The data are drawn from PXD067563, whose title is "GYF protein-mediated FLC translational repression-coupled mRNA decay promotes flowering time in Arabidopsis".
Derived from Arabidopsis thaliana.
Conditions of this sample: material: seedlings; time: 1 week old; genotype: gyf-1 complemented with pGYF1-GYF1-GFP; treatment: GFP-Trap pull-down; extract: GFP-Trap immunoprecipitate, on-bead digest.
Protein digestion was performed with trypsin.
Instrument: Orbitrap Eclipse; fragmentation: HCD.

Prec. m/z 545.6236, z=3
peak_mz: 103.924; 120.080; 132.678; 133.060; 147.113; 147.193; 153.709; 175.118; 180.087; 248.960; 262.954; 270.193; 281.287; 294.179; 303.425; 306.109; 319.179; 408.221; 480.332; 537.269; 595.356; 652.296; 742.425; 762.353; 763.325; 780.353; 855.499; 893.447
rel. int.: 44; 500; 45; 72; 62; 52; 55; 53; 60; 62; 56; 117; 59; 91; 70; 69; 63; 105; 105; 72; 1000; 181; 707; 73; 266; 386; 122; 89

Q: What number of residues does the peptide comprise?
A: 13 residues.

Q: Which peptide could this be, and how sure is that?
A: RIPLDFLQDENFK, high, 99%

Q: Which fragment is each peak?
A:
  147.113 y1
  294.179 y2
  408.221 y3
  537.269 y4
  652.296 y5
  780.353 y6
  893.447 y7
  270.193 b2
  480.332 b4
  595.356 b5
  742.425 b6
  855.499 b7
  762.353 y6-H2O
  763.325 y6-NH3
  175.118 b3-H2O 2+
  120.080 Imm-F

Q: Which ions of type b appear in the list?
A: b2, b4, b5, b6 and b7.

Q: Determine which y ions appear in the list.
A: y1, y2, y3, y4, y5, y6 and y7.

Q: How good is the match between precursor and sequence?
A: The error is +1.6 ppm, given a calculated m/z of 545.6227.

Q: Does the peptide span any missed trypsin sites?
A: 1, C-terminal to R1.